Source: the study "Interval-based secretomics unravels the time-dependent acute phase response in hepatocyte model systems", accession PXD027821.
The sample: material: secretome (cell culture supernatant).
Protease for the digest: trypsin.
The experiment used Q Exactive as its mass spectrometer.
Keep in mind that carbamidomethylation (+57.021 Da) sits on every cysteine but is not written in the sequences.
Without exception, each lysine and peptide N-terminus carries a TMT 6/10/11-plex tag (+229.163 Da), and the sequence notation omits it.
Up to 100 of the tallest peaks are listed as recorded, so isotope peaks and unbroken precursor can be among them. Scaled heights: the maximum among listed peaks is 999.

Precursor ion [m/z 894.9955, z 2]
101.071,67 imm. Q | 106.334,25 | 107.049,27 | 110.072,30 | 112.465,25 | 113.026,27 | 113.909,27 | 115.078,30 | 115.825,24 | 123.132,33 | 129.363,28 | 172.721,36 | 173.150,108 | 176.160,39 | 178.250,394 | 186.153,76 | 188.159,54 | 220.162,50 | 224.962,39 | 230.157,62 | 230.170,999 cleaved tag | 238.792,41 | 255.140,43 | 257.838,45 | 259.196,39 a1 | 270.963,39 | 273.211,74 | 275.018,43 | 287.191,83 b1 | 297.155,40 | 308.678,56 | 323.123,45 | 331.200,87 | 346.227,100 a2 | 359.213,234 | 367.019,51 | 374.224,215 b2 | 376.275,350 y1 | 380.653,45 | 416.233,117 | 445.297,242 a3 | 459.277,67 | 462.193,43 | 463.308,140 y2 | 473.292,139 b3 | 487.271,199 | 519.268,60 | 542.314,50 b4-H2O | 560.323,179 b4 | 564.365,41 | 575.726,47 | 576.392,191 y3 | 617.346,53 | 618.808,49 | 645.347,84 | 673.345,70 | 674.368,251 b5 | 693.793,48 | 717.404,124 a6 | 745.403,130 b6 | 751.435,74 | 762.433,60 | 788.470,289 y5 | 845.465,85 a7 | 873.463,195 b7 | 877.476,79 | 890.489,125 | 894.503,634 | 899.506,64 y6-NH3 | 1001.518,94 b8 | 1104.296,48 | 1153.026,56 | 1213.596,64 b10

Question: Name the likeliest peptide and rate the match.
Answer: GSVSNAQQPDLSK
Est. probability: 99%
Other contenders: none found